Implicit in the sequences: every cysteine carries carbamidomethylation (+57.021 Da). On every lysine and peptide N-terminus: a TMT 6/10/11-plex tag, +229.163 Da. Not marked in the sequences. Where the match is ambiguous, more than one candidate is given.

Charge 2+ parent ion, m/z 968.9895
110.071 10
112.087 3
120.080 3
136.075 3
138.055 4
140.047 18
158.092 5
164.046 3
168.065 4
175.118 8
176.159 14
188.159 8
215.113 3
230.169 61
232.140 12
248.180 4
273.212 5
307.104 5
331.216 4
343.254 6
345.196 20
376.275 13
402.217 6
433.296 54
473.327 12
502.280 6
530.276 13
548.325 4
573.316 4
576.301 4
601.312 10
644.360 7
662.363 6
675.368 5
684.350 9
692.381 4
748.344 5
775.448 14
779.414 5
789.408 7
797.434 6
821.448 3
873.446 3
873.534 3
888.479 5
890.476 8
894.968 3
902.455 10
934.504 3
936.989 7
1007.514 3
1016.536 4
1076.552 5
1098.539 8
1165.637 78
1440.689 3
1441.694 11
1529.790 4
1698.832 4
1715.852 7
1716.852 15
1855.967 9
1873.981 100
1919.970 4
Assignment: DGQAM(+15.99)LWDLNDGK
Estimated probability: 90%
Mods: oxidation on M5 | Chemical formula: C78[13C]8H135N19[15N]2O27S | Calculated mass: 1935.9766 Da | Intensity explained: 39% | Protein match: Small ribosomal subunit protein RACK1 (NEMVEDRAFT_v1g167953, A7S9A5) | Position in protein: 213-225 | Taxon: Nematostella vectensis | Neutral mass: 1935.964 Da | Order not shown by the fragments: none
Peaks accounted for:
y1: 376.275
y2: 433.296
y3: 548.325
y4: 662.363
y5: 775.448
y6: 890.476
y7: 1076.552
b1: 345.196
b2: 402.217
b3: 530.276
b4: 601.312
b5: 748.344
y4-H2O: 644.360
y6-NH3: 873.446
b5-CH4SO: 684.350
b6-CH4SO: 797.434
b8-CH4SO: 1098.539
b11-CH4SO: 1440.689
a3: 502.280
a4: 573.316
prec-CH4SO²⁺: 936.989
intact tag: 230.169

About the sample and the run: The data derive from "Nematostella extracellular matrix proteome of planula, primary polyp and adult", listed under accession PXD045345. Origin (species): Nematostella vectensis. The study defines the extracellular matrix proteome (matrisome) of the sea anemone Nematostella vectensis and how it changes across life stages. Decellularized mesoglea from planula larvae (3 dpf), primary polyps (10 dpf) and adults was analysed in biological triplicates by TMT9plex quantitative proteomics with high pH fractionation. Enzyme: trypsin. For these measurements the instrument was Q Exactive.